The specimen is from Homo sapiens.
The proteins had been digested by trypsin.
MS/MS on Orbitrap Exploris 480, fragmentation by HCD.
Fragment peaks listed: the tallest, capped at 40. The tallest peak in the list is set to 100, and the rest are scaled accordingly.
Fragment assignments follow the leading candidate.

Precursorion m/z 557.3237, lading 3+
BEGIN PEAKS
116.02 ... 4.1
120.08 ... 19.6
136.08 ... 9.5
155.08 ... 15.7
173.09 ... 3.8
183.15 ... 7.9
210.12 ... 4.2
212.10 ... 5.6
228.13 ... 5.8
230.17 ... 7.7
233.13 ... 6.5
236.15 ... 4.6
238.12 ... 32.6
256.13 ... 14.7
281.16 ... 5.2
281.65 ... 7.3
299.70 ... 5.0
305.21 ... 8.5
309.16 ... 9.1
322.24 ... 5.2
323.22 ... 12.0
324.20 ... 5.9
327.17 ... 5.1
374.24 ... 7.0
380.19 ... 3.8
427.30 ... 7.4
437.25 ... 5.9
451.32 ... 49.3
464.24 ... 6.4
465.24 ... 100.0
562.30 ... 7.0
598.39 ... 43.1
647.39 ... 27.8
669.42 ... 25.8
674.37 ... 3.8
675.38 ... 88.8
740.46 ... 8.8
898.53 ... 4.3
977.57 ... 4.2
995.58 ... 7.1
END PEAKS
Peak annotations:
451.32 y1
598.39 y2
299.70 y2(2+)
669.42 y3
740.46 y4
898.53 y6
995.58 y7
465.24 b1
562.30 b2
675.38 b3
977.57 y7-H2O
437.25 a1
647.39 a3
155.08 internal PG
173.09 internal TA
238.12 internal PGT-H2O
256.13 internal PGT
327.17 internal PGTA
120.08 F immonium
305.21 intact tag
Top candidate: [TMTpro]-C[Carbamidomethyl]PLPGTAAFK[TMTpro] (0.99)
Elemental formula: C64[13C]14H126N14[15N]4O19S; Error: -1.5 ppm; Intensity explained: 79%; Cleavages seen: 8 of 9; Protein: Latent-transforming growth factor beta-binding protein 1 (LTBP1, Q14766); Taxon: Homo sapiens